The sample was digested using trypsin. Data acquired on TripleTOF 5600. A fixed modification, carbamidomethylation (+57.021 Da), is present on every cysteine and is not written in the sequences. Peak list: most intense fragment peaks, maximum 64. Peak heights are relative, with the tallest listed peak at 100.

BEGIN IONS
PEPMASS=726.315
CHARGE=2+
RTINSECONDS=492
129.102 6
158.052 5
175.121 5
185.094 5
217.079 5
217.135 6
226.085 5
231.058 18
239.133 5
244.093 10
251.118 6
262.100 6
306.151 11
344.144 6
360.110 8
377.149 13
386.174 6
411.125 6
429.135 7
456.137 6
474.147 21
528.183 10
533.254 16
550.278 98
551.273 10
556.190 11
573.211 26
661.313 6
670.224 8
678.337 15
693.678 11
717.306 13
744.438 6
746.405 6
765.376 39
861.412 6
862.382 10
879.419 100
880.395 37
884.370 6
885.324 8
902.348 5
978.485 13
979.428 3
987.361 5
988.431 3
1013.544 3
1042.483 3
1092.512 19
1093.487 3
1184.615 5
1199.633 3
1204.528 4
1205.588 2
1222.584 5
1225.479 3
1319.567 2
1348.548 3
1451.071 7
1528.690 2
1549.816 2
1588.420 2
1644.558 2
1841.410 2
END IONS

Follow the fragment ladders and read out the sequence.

The precursor sits at m/z 726.315 with charge 2+, so the neutral mass is 1450.615 Da.

Reading from the C-terminal end, the y series starts at water plus a proton (19.018):
y1 175.121: +156.103 = R
y(n) 550.278: +375.157 = residues left unassigned
y(n) 678.337: +128.059 = Q
y(n) 765.376: +87.039 = S
y(n) 879.419: +114.043 = N
y(n) 978.485: +99.066 = V
y(n) 1092.512: +114.027 = N
Taking the last y ion from MH+ leaves 359.11 = residues left unassigned

The b ladder begins at 1.007 (a proton) and is read from the N-terminus:
b2 231.058: +230.051 = a gap consistent with D + D
b3 360.110: +129.052 = E
b4 474.147: +114.037 = N
b5 573.211: +99.064 = V
b(n) 902.348: +329.137 = residues left unassigned

Reading, N- to C-terminus: <230.051>ENVNSQ<375.157>R (unresolved stretches are given as masses).

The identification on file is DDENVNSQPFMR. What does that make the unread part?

- DD: calculated 230.054, observed 230.051
- PFM: calculated 375.162, observed 375.157
The whole peptide comes to 1450.615 Da, against 1450.615 measured.

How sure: 99%
Fragment assignments: 175.12 is y1; 550.28 is y4; 678.34 is y5; 765.38 is y6; 879.42 is y7; 978.49 is y8; 1092.51 is y9; 231.06 is b2; 360.11 is b3; 474.15 is b4; 573.21 is b5; 902.35 is b8; 533.25 is y4-NH3; 661.31 is y5-NH3; 861.41 is y7-H2O; 862.38 is y7-NH3; 1204.53 is y10-NH3; 1319.57 is y11-NH3; 456.14 is b4-H2O; 556.19 is b5-NH3; 670.22 is b6-NH3; 885.32 is b8-NH3; 717.31 is prec-H2O++; 244.09 is internal-EN